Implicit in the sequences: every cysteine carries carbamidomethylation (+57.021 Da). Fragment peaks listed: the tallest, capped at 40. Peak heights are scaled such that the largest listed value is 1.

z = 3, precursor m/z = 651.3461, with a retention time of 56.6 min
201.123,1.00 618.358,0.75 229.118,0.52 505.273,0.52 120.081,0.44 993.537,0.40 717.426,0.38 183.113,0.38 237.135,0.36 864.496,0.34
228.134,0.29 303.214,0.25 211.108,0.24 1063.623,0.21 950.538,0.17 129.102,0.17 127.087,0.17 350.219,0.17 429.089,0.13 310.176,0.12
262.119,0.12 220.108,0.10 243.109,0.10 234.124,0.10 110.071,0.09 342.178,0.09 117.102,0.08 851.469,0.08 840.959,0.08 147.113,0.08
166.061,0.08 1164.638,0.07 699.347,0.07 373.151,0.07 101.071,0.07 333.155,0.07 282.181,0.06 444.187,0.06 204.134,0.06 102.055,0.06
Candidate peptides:
1. EVVQNFAK(carb)EFVISDRK - 98%
Modified residues: carbamylation on K8
Molecular formula: C87H138N24O27
Cleavages seen: 9 of 15
Protein: Coactosin-like protein (COTL1, Q14019)
Protein positions: 103-118
Organism: Homo sapiens
Order not fixed by the main ion series: E1-V2, V3-A7, S13-D14
Assignments:
y1: 147.11
y2: 303.21
y4: 505.27
y5: 618.36
y6: 717.43
y7: 864.50
y8: 993.54
y9: 1164.64
b2: 229.12
y1-H2O: 129.10
b2-H2O: 211.11
b3-H2O: 310.18
b6-H2O: 699.35
a1: 102.06
a2: 201.12
internal VQ: 228.13
internal NF-CO: 234.12
internal QN: 243.11
internal NF: 262.12
internal NFA: 333.16
internal VQN: 342.18
Q immonium: 101.07
F immonium: 120.08

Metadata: Sample: Homo sapiens. Sample details: clinical group: histologically normal; time: adult; material: platelets; extract: SDS-PAGE gel protein fractionation; method: gel fractionation, LTQ Orbitrap Velos; fraction: 05. Digested with trypsin. Tandem mass spectra were obtained by HCD.